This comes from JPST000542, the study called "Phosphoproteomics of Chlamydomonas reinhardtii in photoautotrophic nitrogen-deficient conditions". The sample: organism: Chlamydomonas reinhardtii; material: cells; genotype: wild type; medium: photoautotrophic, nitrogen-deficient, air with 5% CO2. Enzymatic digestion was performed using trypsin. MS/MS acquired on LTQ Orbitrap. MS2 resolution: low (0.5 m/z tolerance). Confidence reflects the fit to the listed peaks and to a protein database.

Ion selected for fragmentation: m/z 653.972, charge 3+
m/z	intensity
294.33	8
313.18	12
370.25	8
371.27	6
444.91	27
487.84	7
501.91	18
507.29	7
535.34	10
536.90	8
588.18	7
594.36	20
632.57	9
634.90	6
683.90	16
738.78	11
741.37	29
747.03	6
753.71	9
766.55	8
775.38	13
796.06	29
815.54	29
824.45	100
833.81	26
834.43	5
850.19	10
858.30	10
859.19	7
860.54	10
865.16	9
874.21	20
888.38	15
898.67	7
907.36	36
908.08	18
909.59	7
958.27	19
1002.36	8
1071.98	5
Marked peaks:
824.45: y16^2
907.36: b19^2
815.54: y16-H2O^2
796.06: y15^2
741.37: y7
444.91: y8^2
833.81: b18^2
594.36: y6
874.21: y17^2
501.91: y9^2
683.90: b14^2
888.38: y8
775.38: y16-H3PO4^2
313.18: b4
738.78: y13^2
860.54: y18-H3PO4^2 or b11-H3PO4
858.30: b19-H3PO4^2
294.33: y2
370.25: b5
536.90: b12^2
1002.36: y9
507.29: y5
909.59: y18^2
487.84: b12-H3PO4^2
634.90: b14-H3PO4^2
747.03: y15-H3PO4^2
Top candidate: AAAVGGGS(ph)PPLNFM(ox)SAAAFK
Posterior probability: 99%
Close rivals: none
Share of listed intensity explained: 79%
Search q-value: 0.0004
Order taken from the database: S8-L11